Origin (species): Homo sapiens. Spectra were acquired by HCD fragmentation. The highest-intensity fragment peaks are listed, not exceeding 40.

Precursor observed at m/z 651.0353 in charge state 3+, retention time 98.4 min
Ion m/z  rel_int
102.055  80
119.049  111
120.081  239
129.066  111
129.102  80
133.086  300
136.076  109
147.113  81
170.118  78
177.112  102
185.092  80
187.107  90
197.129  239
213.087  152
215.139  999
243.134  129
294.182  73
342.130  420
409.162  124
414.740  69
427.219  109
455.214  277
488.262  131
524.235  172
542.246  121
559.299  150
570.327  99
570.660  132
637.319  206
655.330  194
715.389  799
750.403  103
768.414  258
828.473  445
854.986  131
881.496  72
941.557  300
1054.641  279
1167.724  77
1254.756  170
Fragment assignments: 488.262 y(4); 559.299 y(5) +A; 715.389 y(7) +GV; 828.473 y(8) +L; 414.740 y(8)(2+); 941.557 y(9) +L; 1054.641 y(10) +L; 1167.724 y(11) +I; 1254.756 y(12) +S; 854.986 y(16)(2+); 570.327 y(16)(3+); 243.134 b(2) +EI; 455.214 b(4) +PD; 187.107 y(2)-NH3; 102.055 a(1); 215.139 a(2); 427.219 a(4); 185.092 int(PD-CO); 213.087 int(PD); 342.130 int(PDE); 542.246 int(PDEIS); 655.330 int(PDEISI); 120.081 imm. F; 570.660 y(16)(3+) isotope
Sequence: EIPDEISILLLGVAHFKG
Conf.: 99%
Modified residues: none
Calculated mass: 1950.0826 Da
Organism: Homo sapiens
Neutral mass: 1950.084 Da